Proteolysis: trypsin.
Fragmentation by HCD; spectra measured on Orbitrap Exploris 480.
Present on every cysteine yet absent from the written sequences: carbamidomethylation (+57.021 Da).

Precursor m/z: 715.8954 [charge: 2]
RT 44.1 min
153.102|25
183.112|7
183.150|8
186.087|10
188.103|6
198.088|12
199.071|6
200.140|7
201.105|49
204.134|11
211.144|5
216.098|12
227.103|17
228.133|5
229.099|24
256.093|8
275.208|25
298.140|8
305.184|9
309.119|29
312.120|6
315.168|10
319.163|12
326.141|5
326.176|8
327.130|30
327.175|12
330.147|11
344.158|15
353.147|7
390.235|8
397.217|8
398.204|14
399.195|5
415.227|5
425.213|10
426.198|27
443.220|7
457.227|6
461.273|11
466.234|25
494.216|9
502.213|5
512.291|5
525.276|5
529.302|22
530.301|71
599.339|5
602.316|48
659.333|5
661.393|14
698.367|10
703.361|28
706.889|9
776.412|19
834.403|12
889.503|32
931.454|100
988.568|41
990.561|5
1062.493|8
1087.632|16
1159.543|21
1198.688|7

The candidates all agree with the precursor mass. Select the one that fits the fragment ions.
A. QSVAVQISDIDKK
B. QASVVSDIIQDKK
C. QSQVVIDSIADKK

The answer is C.

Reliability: 99%
Fragment ions: a2 (188.10), b2-H2O (198.09), b2-NH3 (199.07), b2 (216.10), y2 (275.21), int SQV (315.17), b3-H2O (326.14), b3-NH3 (327.13), b3 (344.16), y3 (390.24), a4 (415.23), b4-H2O (425.21), b4-NH3 (426.20), b4 (443.22), y4 (461.27), b5-NH3 (525.28), y11-H2O++ (599.34), y6 (661.39), parent-H2O++ (706.89), y7 (776.41), y8 (889.50), y9 (988.57), y10 (1087.63), y11-NH3 (1198.69)
Probable second peptide in the scan: GSEPMPMTPAETGK (2+, m/z 716.83): y2 (204.13), y3 (305.18), y6 (602.32), y7 (703.36), y8 (834.40), y9 (931.45), y10 (1062.49), y11 (1159.54)